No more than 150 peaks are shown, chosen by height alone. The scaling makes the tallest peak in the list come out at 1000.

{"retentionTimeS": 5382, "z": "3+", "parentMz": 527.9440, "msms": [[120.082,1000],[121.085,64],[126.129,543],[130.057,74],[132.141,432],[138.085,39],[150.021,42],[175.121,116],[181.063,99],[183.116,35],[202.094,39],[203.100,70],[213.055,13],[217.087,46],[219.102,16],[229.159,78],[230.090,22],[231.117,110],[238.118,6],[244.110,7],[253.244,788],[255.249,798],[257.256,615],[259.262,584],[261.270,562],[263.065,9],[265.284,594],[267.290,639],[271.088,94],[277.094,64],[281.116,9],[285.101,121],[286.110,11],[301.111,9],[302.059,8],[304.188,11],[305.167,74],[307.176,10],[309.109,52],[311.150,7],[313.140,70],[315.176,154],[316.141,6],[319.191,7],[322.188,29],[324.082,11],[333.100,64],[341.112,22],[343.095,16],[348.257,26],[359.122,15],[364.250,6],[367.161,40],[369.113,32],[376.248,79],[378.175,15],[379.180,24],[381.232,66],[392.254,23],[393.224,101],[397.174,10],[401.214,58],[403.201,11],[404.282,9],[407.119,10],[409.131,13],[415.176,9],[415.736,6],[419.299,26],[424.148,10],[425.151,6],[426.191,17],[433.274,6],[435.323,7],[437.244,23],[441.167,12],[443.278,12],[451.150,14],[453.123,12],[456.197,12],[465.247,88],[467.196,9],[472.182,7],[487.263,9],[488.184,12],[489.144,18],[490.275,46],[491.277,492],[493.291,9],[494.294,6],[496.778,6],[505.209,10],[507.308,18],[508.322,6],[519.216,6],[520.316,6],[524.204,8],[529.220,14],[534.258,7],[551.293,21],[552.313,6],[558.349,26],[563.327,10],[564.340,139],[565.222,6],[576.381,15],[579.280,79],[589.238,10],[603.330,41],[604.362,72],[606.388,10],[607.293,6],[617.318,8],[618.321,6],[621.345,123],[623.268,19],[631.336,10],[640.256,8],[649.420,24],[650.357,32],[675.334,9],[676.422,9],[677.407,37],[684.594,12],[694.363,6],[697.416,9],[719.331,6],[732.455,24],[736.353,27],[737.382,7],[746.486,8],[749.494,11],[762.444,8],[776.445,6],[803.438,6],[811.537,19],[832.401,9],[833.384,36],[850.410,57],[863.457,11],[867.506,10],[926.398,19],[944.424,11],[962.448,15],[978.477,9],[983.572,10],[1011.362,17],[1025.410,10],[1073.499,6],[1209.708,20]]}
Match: [+304.2071]-ADLQNDEVAFR [confident]
Elemental formula: C62[13C]7H109N17[15N]2O23; Theoretical neutral mass: 1580.8119 Da; Mass error: -1.1 ppm; Explained intensity: 30%; Bonds covered: 9 of 10; Measured neutral mass: 1580.810 Da; Termini: one end was not made by the enzyme; Order taken from the database: E7-V8
Labelled peaks: 120.082 is Imm-F, 121.085 is Imm-F 13C, 126.129 is reporter, 132.141 is reporter, 175.121 is y1, 322.188 is y2, 348.257 is a1, 359.122 is int NDE, 376.248 is b1, 393.224 is y3, 491.277 is b2, 603.330 is y5-H2O, 604.362 is b3, 621.345 is y5, 719.331 is y6-NH3, 736.353 is y6, 832.401 is y7-H2O, 833.384 is y7-NH3, 850.410 is y7, 978.477 is y8, 1073.499 is b7-NH3

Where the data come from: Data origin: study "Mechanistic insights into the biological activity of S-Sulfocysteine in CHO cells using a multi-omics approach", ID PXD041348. Organism: Cricetulus griseus. Recorded for this sample: run type: fraction series; strain: CHO-K1 GS; material: cells; extract: tryptic peptides, high pH reversed-phase fraction; fraction: fraction 1. Proteins were subjected to digestion with trypsin. The instrument used was timsTOF Pro.